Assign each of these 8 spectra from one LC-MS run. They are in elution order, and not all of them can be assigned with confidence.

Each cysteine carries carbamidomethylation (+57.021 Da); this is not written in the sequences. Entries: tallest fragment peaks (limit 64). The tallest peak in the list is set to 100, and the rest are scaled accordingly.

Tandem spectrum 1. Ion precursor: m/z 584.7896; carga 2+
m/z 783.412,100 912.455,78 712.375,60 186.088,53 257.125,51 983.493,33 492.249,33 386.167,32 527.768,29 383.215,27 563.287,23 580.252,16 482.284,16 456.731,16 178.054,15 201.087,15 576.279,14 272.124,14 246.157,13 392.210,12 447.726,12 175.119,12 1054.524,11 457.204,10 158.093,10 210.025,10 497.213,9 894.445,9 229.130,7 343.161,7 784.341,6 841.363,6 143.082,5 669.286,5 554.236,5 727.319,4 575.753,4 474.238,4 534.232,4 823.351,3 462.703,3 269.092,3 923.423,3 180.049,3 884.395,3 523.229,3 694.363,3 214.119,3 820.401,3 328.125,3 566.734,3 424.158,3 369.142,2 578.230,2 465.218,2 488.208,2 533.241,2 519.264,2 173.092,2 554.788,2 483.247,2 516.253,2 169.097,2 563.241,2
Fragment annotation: 175.12: y1, 246.16: y2, 383.22: y3, 482.28: y4, 712.38: y6, 783.41: y7, 392.21: y7++, 912.46: y8, 456.73: y8++, 983.49: y9, 492.25: y9++, 1054.52: y10, 527.77: y10++, 186.09: b2, 257.13: b3, 386.17: b4, 457.20: b5, 923.42: b9, 694.36: y6-H2O, 894.45: y8-H2O, 447.73: y8-H2O++, 483.25: y9-H2O++, 669.29: b7-H2O, 158.09: a2, 229.13: a3, 576.28: p-NH3++, 143.08: internal-AA, 173.09: internal-AE-CO, 201.09: internal-AE, 272.12: internal-AAE, 343.16: internal-AAEA
Potential peptides:
* [Carbamyl]-AAAEAETVHAR, 90%
Elemental formula: C47H77N17O18 | Precursor error: +1.2 ppm

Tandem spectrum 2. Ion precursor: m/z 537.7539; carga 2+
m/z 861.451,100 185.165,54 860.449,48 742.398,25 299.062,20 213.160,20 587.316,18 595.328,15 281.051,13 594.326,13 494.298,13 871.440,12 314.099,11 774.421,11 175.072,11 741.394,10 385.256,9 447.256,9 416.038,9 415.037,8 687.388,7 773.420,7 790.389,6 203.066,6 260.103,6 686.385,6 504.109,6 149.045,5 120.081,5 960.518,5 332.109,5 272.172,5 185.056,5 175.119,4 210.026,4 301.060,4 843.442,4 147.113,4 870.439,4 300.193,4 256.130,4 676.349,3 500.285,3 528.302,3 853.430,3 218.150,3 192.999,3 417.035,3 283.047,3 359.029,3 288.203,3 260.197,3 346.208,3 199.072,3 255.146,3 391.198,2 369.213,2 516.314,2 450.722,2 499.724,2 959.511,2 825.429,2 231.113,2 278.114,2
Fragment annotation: 147.11: y1, 218.15: y2, 346.21: y3, 447.26: y4, 594.33: y5, 741.39: y6, 870.44: y7, 203.07: b2, 332.11: b3, 185.06: b2-H2O, 314.10: b3-H2O, 175.07: a2, 120.08: imm(F), 595.33: y5 isotope, 742.40: y6 isotope, 871.44: y7 isotope
Potential peptides:
* DSEFFTQAK isolated at M+2, 90%
Elemental formula: C48H69N11O17

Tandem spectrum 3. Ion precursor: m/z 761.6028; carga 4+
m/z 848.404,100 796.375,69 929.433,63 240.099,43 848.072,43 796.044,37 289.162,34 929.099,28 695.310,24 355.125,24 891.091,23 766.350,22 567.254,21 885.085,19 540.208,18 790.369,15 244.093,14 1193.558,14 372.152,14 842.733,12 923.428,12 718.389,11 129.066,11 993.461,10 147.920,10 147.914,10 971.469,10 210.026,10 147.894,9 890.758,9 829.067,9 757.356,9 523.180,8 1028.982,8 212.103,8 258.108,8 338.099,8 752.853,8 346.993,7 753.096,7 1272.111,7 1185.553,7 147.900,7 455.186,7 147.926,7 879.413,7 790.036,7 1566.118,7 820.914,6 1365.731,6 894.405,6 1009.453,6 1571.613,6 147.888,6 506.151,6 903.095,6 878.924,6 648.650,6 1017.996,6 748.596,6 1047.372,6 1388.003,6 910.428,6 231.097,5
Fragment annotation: 289.16: y2, 567.25: y4, 695.31: y5, 766.35: y6, 894.41: y7, 820.91: y13++, 971.47: y15++, 1028.98: y16++, 1193.56: y19++, 796.04: y19+++, 829.07: y20+++, 848.07: y21+++, 890.76: y22+++, 929.10: y23+++, 258.11: b2, 240.10: b2-H2O, 355.13: b3-H2O, 540.21: b5-H2O, 1009.45: b17-NH3++, 372.15: internal-QDQ, 796.38: y19+++ isotope, 848.40: y21+++ isotope, 891.09: y22+++ isotope, 929.43: y23+++ isotope
Potential peptides:
* EQDQGVTEVDWDKKQTFNQAQYDNR isolated at M+1, 99%
Elemental formula: C129H192N38O48

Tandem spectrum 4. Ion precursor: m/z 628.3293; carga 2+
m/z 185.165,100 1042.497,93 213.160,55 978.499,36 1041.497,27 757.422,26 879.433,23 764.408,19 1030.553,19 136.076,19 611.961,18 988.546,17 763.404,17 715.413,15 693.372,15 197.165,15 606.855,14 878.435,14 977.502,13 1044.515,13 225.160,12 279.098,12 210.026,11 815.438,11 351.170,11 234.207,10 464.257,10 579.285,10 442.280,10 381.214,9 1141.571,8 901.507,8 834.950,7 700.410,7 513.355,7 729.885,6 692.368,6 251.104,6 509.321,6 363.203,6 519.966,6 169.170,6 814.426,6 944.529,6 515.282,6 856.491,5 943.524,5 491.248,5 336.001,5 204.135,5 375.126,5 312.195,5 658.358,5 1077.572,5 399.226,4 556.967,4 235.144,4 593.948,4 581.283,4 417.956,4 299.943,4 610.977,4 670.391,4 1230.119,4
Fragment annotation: 204.14: y2, 351.17: y3, 464.26: y4, 579.29: y5, 692.37: y6, 763.40: y7, 878.44: y8, 1041.50: y9, 213.16: b2, 491.25: b4, 515.28: y5-CH4SO, 977.50: y9-CH4SO, 185.17: a2, 136.08: imm(Y), 693.37: y6 isotope, 764.41: y7 isotope, 879.43: y8 isotope, 978.50: y9-CH4SO isotope, 1042.50: y9 isotope
Potential peptides:
* IVYDAIDIM[Oxidation]GK isolated at M+2, 99%
Elemental formula: C56H92N12O18S

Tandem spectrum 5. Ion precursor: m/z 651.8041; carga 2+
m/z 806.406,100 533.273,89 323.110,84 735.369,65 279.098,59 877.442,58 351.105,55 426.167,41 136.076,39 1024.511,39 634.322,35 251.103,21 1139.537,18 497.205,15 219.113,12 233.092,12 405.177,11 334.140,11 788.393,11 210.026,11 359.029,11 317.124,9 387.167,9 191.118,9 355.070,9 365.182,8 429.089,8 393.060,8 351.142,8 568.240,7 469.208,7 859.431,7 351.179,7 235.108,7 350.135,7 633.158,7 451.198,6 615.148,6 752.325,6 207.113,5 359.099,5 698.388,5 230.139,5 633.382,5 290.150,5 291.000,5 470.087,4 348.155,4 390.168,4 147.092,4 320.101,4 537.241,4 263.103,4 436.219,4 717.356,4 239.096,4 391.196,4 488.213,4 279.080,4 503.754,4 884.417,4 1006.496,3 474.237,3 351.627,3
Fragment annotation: 365.18: y2, 436.22: y3, 533.27: y4, 634.32: y5, 735.37: y6, 806.41: y7, 877.44: y8, 1024.51: y9, 1139.54: y10, 279.10: b2, 426.17: b3, 497.21: b4, 568.24: b5, 348.16: y2-NH3, 717.36: y6-H2O, 788.39: y7-H2O, 859.43: y8-H2O, 1006.50: y9-H2O, 503.75: y9-H2O++, 752.33: b7-H2O, 251.10: a2, 469.21: a4, 191.12: internal-FA-CO, 219.11: internal-FA, 235.11: internal-DF-CO, 263.10: internal-DF, 290.15: internal-FAA, 334.14: internal-DFA, 387.17: internal-PAW[Dioxidation], 391.20: internal-FAAT, 405.18: internal-DFAA, 488.21: internal-TPAW[Dioxidation], 136.08: imm(Y)
Potential peptides:
* YDFAATTPAW[Dioxidation]K, 90%
Elemental formula: C61H83N13O19 | Precursor error: +0.6 ppm

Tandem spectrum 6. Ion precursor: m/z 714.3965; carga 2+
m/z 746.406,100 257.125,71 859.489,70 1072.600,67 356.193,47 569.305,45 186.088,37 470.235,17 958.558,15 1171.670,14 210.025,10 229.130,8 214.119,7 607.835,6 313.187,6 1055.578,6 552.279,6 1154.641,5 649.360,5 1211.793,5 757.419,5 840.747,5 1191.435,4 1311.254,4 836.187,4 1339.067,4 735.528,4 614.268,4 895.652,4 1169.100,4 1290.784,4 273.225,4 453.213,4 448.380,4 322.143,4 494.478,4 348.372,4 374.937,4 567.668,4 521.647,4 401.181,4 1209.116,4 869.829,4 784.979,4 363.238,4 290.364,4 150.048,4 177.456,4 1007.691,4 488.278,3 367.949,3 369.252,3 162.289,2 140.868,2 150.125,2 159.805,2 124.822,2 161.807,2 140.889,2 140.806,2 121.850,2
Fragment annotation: 746.41: y8, 859.49: y9, 958.56: y10, 1072.60: y11, 1171.67: y12, 186.09: b2, 257.13: b3, 356.19: b4, 470.24: b5, 569.31: b6, 1055.58: y11-NH3, 1154.64: y12-NH3, 453.21: b5-NH3, 552.28: b6-NH3, 229.13: a3, 214.12: internal-VN, 313.19: internal-VNV
Potential peptides:
* [Carbamyl]-AAAVNVIPTTTGAAK, 85%
* something else, 15%
Elemental formula: C61H106N18O21 | Precursor error: +0.3 ppm

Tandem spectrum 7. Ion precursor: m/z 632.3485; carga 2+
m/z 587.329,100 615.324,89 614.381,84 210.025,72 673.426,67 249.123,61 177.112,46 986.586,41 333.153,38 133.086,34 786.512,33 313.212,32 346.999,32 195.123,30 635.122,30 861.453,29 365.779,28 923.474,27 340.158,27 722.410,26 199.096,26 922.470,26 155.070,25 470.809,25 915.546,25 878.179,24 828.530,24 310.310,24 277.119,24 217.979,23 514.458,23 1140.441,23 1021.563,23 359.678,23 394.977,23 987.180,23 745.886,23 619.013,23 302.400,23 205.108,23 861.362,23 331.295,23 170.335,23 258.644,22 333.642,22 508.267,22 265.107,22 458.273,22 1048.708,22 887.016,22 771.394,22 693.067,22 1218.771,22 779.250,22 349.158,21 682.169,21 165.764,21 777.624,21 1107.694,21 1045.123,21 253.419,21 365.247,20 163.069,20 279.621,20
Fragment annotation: no ion series assigned
Potential peptides: none found

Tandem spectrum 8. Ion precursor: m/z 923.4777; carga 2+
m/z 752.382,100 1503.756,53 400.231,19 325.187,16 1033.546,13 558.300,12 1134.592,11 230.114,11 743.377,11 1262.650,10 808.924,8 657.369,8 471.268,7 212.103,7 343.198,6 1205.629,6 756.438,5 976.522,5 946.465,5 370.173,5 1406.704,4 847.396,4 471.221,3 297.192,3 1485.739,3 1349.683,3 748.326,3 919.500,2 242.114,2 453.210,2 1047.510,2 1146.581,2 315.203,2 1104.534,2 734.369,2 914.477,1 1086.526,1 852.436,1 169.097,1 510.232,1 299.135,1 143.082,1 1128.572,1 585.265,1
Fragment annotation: 400.23: y4, 471.27: y5, 558.30: y6, 657.37: y7, 756.44: y8, 919.50: y9, 976.52: y10, 1033.55: y11, 1134.59: y12, 1205.63: y13, 1262.65: y14, 1349.68: y15, 1406.70: y16, 1503.76: y17, 752.38: y17++, 808.92: y18++, 852.44: y19++, 143.08: b1, 230.11: b2, 343.20: b3, 1485.74: y17-H2O, 743.38: y17-H2O++, 212.10: b2-H2O, 325.19: b3-H2O, 315.20: a3, 914.48: p-H2O++, 169.10: internal-AP, 242.11: internal-PGS, 299.14: internal-PGSG, 370.17: internal-PGSGA, 471.22: internal-PGSGAT
Potential peptides:
* [Carbamyl]-VSLPGSGATGGYVVSAPGAR, 80%
* something else, 20%

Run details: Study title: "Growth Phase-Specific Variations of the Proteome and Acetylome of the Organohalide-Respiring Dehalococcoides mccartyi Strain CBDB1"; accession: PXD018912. Organism of origin: Dehalococcoides mccartyi CBDB1. Sample details: strain: CBDB1; material: cells; medium: carbonate-buffered synthetic medium with acetate, hydrogen and 1,2,3-trichlorobenzene. Protease: trypsin.